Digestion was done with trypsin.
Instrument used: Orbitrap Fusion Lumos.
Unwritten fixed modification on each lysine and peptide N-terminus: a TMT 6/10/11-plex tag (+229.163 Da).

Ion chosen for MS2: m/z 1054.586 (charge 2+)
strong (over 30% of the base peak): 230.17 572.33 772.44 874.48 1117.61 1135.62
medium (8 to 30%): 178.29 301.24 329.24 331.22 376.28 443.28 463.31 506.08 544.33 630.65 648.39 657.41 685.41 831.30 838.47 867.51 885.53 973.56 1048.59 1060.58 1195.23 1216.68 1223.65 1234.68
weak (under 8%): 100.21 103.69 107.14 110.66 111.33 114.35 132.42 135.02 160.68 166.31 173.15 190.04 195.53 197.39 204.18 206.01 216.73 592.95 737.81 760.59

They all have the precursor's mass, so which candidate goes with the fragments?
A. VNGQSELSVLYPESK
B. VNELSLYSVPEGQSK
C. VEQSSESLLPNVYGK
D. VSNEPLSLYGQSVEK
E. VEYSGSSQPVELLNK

(B)

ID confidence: very strong, 99%
Peak identities: intact tag at 230.17, a1 at 301.24, b1 at 329.24, y1 at 376.28, b2 at 443.28, y2 at 463.31, a3 at 544.33, b3 at 572.33, y4 at 648.39, a4 at 657.41, b4 at 685.41, b5 at 772.44, b6-18 at 867.51, y6 at 874.48, b6 at 885.53, y7 at 973.56, b7 at 1048.59, y8 at 1060.58, b8-18 at 1117.61, b8 at 1135.62, b9-18 at 1216.68, y9 at 1223.65, b9 at 1234.68